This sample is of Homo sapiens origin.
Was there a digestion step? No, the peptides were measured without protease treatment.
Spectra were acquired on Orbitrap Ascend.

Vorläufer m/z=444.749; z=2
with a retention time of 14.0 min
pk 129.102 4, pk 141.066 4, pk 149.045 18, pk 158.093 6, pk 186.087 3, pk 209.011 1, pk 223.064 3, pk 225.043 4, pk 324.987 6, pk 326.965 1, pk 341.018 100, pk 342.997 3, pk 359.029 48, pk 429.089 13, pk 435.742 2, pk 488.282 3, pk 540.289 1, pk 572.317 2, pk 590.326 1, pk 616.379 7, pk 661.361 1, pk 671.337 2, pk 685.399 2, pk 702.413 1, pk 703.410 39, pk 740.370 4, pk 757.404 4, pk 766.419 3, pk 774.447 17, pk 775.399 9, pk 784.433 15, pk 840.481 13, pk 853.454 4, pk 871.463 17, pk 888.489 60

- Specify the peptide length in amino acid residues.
  8 residues long.

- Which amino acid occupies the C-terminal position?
  Leucine or isoleucine, L/I.

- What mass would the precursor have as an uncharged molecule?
  It is 887.483 Da, since (m/z − 1.00728) × 2 gives that value.

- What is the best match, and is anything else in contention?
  {"NASKRAEL": "99%"}

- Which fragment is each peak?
  888.489 → prec
703.410 → y6
774.447 → y7
616.379 → y5
158.093 → a2
740.370 → b7-NH3
488.282 → y4
186.087 → b2
435.742 → prec-H2O 2+
685.399 → y6-H2O
540.289 → b5-NH3

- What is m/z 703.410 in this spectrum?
  m/z 703.410 is assigned as y6, that is, the last 6 residues (SKRAEL), charge 1+.

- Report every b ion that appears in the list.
  b2.

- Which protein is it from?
  G patch domain-containing protein 1 (GPATCH1, Q9BRR8), residues 414 to 421.